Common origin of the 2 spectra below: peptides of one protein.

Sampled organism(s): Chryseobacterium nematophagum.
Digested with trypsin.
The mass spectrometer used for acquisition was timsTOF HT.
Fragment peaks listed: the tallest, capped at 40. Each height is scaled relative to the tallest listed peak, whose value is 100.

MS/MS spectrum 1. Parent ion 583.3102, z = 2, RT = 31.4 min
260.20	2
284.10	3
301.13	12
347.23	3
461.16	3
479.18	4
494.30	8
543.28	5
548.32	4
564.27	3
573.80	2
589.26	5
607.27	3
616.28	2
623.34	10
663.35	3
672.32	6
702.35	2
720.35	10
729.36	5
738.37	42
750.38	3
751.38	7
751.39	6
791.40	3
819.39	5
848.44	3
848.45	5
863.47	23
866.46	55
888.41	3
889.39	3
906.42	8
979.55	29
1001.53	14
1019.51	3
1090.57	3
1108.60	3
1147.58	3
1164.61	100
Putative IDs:
1. GEIKDEFSLK, 99%
Peak identities:
y2 260.20
y3 347.23
internal DEFS 479.18
y4 494.30
b5 543.28
y5 623.34
b6 672.32
y6-H2O 720.35
y6 738.37
b7 819.39
y7-H2O 848.45
y7 866.46
b8-H2O 888.41
b8-NH3 889.39
b8 906.42
y8 979.55
b9 1019.51
y9 1108.60

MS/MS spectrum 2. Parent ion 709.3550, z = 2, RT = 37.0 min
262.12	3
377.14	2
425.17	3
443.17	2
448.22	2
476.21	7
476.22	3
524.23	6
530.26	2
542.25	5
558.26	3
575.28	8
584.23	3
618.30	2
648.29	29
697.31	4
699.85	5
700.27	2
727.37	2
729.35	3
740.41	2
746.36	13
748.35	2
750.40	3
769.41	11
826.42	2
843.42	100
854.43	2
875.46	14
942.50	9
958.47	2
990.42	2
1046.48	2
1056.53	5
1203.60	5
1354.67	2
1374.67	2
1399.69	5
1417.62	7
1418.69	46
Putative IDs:
1. VDFNVPQDDQLK, 99%
Peak identities:
internal FN 262.12
internal DFN 377.14
a4 448.22
b4 476.21
b5-NH3 558.26
b5 575.28
internal PQDDQ 584.23
internal PQDDQL 697.31
y6 746.36
y7 843.42
y8 942.50
y9 1056.53
y10 1203.60

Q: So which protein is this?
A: Phosphoglycerate kinase (pgk, A0A3M7LE31).

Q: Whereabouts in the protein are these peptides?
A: VDFNVPQDDQLK (18-29), GEIKDEFSLK (64-73).

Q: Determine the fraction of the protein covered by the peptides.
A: 22 of the 396 residues, or 6%.